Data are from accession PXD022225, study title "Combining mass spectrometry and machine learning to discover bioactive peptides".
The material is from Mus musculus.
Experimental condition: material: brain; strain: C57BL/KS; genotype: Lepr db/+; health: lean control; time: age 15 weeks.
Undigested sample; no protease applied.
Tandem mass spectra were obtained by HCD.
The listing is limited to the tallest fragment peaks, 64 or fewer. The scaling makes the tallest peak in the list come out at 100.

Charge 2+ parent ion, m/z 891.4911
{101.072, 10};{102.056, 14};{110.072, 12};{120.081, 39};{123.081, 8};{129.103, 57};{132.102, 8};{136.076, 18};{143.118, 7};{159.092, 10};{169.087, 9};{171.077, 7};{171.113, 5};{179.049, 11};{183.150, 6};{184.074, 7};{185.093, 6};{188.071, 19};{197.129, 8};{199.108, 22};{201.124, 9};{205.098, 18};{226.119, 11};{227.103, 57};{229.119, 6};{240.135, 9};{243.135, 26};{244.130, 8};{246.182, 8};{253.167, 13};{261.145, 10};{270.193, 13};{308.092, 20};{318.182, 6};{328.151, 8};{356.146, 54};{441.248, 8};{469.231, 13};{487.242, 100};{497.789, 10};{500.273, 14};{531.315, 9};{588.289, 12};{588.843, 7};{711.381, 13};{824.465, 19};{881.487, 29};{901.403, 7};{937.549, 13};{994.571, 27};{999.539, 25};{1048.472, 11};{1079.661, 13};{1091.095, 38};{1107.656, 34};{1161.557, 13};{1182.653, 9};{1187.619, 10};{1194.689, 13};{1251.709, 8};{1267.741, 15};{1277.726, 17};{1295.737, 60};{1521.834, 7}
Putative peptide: LRPTLNELGISTPEEL
Match confidence: secure, 99%
Mods: none; Calculated mass: 1780.9571 Da; Bonds covered: 9 of 15; Order not fixed by the main ion series: L1-R2, P3-E7, P13-E14
Ion assignments: immonium E = 102.056, y1+ = 132.102, y2-H2O+ = 243.135, b2-NH3+ = 253.167, y2+ = 261.145, b2+ = 270.193, int(TPE) = 328.151, int(PEE) = 356.146, y4-H2O+ = 469.231, y4+ = 487.242, b9++ = 497.789, y5+ = 588.289, b11-H2O++ = 588.843, b7+ = 824.465, b8+ = 937.549, b9+ = 994.571, a10+ = 1079.661, b10+ = 1107.656, b11+ = 1194.689, a12+ = 1267.741, b12-H2O+ = 1277.726, b12+ = 1295.737, b14+ = 1521.834